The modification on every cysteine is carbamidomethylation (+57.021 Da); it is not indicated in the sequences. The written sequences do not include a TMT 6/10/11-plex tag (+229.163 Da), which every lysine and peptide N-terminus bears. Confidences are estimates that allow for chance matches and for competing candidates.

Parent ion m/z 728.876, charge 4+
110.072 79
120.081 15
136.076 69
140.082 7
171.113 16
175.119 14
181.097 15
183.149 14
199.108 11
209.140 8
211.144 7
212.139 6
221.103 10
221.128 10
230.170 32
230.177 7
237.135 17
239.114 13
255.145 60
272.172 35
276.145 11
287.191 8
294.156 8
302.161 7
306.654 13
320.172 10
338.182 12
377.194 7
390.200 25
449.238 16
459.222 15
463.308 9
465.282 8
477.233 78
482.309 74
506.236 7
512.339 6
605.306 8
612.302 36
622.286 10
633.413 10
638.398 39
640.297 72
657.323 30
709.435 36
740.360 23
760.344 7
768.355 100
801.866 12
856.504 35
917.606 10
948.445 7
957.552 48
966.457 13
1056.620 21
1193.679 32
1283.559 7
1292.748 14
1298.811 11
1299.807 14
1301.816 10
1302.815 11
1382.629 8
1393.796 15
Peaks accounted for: 175.119 is y1 +R | 272.172 is y2 +P | 482.309 is y4 +PI | 638.398 is y6 +GV | 709.435 is y7 +A | 856.504 is y8 +F | 957.552 is y9 +T | 1056.620 is y10 +V | 1193.679 is y11 +H | 1292.748 is y12 +V | 1393.796 is y13 +T | 390.200 is b1 +C | 477.233 is b2 +S | 640.297 is b3 +Y | 768.355 is b4 +Q | 966.457 is b6 +PT | 1283.559 is b9 +MEG | 1382.629 is b10 +V | 760.344 is b11++ +H | 255.145 is y2-NH3 | 465.282 is y4-NH3 | 459.222 is b2-H2O | 622.286 is b3-H2O | 948.445 is b6-H2O | 801.866 is b12-H2O++ | 449.238 is a2 | 612.302 is a3 | 740.360 is a4 | 171.113 is internal-PT-CO | 181.097 is internal-PT-H2O | 183.149 is internal-PI-CO | 199.108 is internal-PT | 209.140 is internal-VH-CO | 211.144 is internal-PI | 221.103 is internal-HT-H2O | 237.135 is internal-VH | 239.114 is internal-HT | 294.156 is internal-GVH | 320.172 is internal-VHT-H2O | 338.182 is internal-VHT | 110.072 is immonium H | 120.081 is immonium F | 136.076 is immonium Y | 230.170 is cleaved tag
Ranked matches: {"CSYQPTMEGVHTVHVTFAGVPIPR": "99%"}
Modified residues: only the fixed ones | Chemical formula: C127[13C]4H203N34[15N]O36S2 | Calculated mass: 2911.4676 Da | Share of listed intensity explained: 86% | Cleavages seen: 18 of 23 | Taxon: Homo sapiens | Order taken from the database: P5-T6, M7-G9, G19-V20, P21-I22

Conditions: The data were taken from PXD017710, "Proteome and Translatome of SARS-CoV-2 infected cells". The sample was sourced from Homo sapiens. Recorded for this sample: run type: fraction series; material: cells; fraction: 8. Cleavage enzyme: trypsin. Run on Q Exactive HF, fragmented with HCD.